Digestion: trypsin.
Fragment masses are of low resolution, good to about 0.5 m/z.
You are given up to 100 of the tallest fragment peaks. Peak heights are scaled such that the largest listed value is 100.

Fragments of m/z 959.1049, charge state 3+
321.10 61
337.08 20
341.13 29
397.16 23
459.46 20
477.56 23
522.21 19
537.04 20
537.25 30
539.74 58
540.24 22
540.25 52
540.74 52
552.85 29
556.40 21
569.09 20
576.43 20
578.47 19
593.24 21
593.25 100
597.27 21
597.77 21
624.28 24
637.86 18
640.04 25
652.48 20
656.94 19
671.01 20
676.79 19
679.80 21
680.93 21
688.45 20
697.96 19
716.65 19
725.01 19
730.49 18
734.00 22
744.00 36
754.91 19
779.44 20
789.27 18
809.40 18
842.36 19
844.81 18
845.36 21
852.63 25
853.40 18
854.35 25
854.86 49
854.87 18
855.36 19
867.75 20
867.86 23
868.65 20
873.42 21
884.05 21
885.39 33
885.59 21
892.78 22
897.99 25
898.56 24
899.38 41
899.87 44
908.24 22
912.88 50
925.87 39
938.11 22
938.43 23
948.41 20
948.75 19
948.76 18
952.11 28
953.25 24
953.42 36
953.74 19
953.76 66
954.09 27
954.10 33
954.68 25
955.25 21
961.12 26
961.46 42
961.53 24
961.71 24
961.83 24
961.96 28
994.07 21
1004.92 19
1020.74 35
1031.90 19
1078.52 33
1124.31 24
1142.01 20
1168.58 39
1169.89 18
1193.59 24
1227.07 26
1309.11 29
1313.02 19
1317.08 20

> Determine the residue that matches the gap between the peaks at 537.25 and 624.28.
The gap is 87.03, which matches serine (S), residue mass 87.03.

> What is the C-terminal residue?
Arginine [R].

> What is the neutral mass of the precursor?
The neutral mass is 2874.293 Da, from (m/z − 1.00728) × 3.

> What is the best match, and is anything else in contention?
LM(ox)YLSK(gg)STNPEEC(cam)NPQFLAEM(ox)AR
P(correct): 99%

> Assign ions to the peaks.
522.21 -> y4, 537.25 -> b4, 539.74 -> y9(2+), 593.25 -> y5, 624.28 -> b5, 676.79 -> y11(2+), 697.96 -> b11(2+), 842.36 -> b13(2+), 853.40 -> y7, 854.86 -> y14(2+), 899.87 -> b14(2+), 961.96 -> y16(2+), 1078.52 -> y9, 1142.01 -> b18(2+), 1168.58 -> b9

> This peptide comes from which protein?
Photoactivated adenylate cyclase subunit beta-like protein FB (pacB, P84741), residues 59 to 81.